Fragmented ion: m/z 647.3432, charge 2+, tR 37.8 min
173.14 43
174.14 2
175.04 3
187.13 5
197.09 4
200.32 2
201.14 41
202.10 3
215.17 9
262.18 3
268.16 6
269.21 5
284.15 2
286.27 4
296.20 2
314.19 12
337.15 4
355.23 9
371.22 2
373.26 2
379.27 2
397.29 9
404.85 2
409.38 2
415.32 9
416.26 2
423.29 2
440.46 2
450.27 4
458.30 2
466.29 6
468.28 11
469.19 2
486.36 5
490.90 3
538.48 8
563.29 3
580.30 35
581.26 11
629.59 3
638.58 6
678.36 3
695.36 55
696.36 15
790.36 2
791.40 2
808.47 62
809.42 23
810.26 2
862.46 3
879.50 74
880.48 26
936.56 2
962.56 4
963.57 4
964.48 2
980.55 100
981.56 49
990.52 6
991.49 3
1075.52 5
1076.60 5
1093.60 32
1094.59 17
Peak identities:
175.04  y1 +R
262.18  y2 +S
409.38  y3 +F
466.29  y4 +G
580.30  y5 +N
695.36  y6 +D
808.47  y7 +I
404.85  y7++
879.50  y8 +A
440.46  y8++
980.55  y9 +T
490.90  y9++
1093.60  y10 +L
201.14  b2 +SL
314.19  b3 +L
415.32  b4 +T
486.36  b5 +A
563.29  y5-NH3
678.36  y6-NH3
862.46  y8-NH3
962.56  y9-H2O
1075.52  y10-H2O
1076.60  y10-NH3
538.48  y10-H2O++
296.20  b3-H2O
397.29  b4-H2O
468.28  b5-H2O
173.14  a2
286.27  a3
638.58  p-H2O++
416.26  b4 iso1
469.19  b5-H2O iso1
581.26  y5 iso1
696.36  y6 iso1
809.42  y7 iso1
880.48  y8 iso1
981.56  y9 iso1
1094.59  y10 iso1
Putative peptide: SLLTAIDNGFSR
Reliability: 0.99
Modified residues: none
Chemical formula: C56H92N16O19
Precursor mass error: -0.5 ppm
Backbone bonds with an ion: 10 of 11
Precursor neutral mass: 1292.672 Da

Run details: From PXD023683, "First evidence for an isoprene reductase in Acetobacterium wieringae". Sample conditions: organism: enrichment culture (Acetobacterium wieringae and Comamonas sp.); material: cells; medium: H2/bicarbonate minimal medium; treatment: no isoprene; time: 10 days. Protease used: trypsin. Peptides were fragmented with HCD and the spectra were recorded on Orbitrap Fusion Lumos. Fragment tolerance: 0.5 m/z.